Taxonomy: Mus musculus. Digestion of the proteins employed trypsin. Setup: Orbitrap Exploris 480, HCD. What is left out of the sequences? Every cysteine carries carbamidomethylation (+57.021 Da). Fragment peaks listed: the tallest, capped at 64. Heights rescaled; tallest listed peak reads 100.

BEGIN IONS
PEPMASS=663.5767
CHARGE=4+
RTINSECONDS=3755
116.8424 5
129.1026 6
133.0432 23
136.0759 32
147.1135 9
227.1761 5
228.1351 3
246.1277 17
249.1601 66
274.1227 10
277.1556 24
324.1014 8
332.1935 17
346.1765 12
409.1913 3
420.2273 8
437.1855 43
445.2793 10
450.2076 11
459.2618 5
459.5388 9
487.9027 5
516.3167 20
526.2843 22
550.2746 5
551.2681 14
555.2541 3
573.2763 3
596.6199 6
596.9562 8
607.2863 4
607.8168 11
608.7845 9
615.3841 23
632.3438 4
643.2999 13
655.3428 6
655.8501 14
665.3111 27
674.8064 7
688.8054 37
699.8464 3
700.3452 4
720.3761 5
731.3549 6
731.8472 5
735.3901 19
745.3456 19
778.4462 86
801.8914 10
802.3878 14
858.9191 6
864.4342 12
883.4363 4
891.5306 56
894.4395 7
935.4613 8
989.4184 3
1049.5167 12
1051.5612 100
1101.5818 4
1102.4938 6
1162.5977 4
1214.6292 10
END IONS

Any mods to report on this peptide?
No.

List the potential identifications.
KDSSHPVHVDNCILNAEALMCIK
Reliability: confident, 99%

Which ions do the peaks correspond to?
688.8054 (b12^2), 133.0432 (imm. C(cam)), 745.3456 (b13^2), 735.3901 (y6), 551.2681 (y4), 802.3878 (b14^2 M+1), 1049.5167 (y9), 864.4342 (y7), 801.8914 (b14^2), 459.5388 (b12^3), 147.1135 (y1), 608.7845 (b11^2), 935.4613 (y8), 596.9562 (b16^3 M+1), 420.2273 (y3), 894.4395 (b16^2), 858.9191 (b15^2), 596.6199 (b16^3), 129.1026 (y1-H2O), 1162.5977 (y10), 555.2541 (b5)
Probably co-isolated: LYCIYVAIGQK (2+), giving 277.1556 (b2), 332.1935 (y3), 437.1855 (b3), 445.2793 (y4), 516.3167 (y5), 615.3841 (y6), 778.4462 (y7), 883.4363 (b7), 891.5306 (y8), 1051.5612 (y9), 1214.6292 (y10)